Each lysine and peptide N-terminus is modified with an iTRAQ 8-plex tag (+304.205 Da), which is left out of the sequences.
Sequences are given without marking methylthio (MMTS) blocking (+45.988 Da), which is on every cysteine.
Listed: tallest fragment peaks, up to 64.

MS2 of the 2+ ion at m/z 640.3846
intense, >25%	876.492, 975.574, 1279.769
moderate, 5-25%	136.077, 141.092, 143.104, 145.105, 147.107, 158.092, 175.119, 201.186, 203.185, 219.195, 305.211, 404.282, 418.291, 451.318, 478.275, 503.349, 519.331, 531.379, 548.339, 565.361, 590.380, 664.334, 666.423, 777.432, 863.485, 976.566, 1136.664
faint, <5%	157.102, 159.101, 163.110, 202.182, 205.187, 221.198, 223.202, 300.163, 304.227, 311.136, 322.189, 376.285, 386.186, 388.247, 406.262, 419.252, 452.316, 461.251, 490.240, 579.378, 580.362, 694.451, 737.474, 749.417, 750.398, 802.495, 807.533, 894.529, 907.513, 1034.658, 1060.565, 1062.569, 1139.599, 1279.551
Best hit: VVLGEFGVR (confidence 0.99)
Modifications: only the fixed ones | Chemical formula: C52[13C]7H98N15[15N]O15 | Theoretical neutral mass: 1278.7603 Da | Error: -4.4 ppm | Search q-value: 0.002 | Organism: Homo sapiens | Precursor neutral mass: 1278.755 Da | Order taken from the database: G4-E5, F6-V8
Annotated peaks:
y(1)-NH3: 158.092
y(1): 175.119
tag ion: 305.211
a(1): 376.285
b(1): 404.282
y(4)-NH3: 461.251
y(4): 478.275
b(2): 503.349
y(6): 664.334
y(7): 777.432
b(5): 802.495
y(8): 876.492
precursor: 1279.769

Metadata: Material from Homo sapiens was analysed. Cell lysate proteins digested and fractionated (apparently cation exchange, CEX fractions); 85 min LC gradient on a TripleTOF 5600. Experimental condition: strain: Calu-3; material: cells. Proteolytic enzyme: trypsin. Spectrometer: TripleTOF 5600.